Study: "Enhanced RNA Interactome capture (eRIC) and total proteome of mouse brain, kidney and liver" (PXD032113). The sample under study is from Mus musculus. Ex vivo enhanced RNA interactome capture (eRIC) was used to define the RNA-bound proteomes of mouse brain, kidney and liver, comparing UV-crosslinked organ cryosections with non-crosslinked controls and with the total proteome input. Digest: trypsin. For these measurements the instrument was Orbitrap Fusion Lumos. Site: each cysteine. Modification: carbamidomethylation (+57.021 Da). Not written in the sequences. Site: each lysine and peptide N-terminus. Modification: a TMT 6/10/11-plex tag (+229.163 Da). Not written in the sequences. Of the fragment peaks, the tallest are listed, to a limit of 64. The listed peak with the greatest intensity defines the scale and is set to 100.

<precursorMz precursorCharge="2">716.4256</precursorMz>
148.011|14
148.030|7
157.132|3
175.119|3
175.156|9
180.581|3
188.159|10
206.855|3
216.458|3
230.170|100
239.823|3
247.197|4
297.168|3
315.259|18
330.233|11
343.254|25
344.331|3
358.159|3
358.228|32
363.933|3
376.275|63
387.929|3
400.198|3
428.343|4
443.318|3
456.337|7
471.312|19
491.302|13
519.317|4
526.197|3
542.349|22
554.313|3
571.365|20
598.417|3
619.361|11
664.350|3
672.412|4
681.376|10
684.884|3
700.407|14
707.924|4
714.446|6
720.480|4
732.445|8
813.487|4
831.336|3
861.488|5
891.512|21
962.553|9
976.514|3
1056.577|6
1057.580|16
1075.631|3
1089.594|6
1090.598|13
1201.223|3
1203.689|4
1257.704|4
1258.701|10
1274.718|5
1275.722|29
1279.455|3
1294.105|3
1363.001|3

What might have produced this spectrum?
ILDEIQDK
Confidence in the match: 0.99
Could also be: n/a

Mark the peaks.
| m/z | ion |
|---|---|
| 230.170 | whole tag |
| 315.259 | a1 |
| 343.254 | b1 |
| 358.159 | int LDE |
| 376.275 | y1 |
| 428.343 | a2 |
| 456.337 | b2 |
| 491.302 | y2 |
| 571.365 | b3 |
| 619.361 | y3 |
| 672.412 | a4 |
| 700.407 | b4 |
| 732.445 | y4 |
| 813.487 | b5 |
| 861.488 | y5 |
| 976.514 | y6 |
| 1056.577 | b7 |
| 1089.594 | y7 |

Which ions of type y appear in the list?
y1, y2, y3, y4, y5, y6 and y7.

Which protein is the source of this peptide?
IgE-binding protein (Iap, P03975), residues 33 to 40; it is shared, with other genes numbering 4.